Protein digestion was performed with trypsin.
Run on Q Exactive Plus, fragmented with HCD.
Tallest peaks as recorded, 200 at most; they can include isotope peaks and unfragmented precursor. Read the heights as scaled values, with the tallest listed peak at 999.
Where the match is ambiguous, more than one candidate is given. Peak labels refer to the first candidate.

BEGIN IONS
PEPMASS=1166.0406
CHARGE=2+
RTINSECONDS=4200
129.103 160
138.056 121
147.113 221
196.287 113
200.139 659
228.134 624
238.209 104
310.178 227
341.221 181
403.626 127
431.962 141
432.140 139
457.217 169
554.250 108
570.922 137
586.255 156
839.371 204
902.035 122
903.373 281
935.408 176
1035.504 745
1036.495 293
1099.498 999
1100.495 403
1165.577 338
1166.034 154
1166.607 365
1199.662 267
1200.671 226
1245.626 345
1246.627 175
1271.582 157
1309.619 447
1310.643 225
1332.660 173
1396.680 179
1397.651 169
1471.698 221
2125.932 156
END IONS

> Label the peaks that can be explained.
y(1) +K = 147.113 | y(2) +Y = 310.178 | y(3) +M[Oxidation] = 457.217 | y(4) +E = 586.255 | y(7) +TSE = 903.373 | y(9) +PV = 1099.498 | y(11) +PI = 1309.619 | y(12) +S = 1396.680 | b(2) +NI = 228.134 | b(3) +L = 341.221 | b(8) = 935.408 | y(1)-18 = 129.103 | y(9)-64 = 1035.504 | a(2) = 200.139 | precursor(2+) = 1166.034 | DSDN internal = 432.140 | y(9) M+1 = 1100.495

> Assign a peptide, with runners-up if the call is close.
1) NILDSDNYSPIPVTSEEM[Oxidation]YK	high, 99%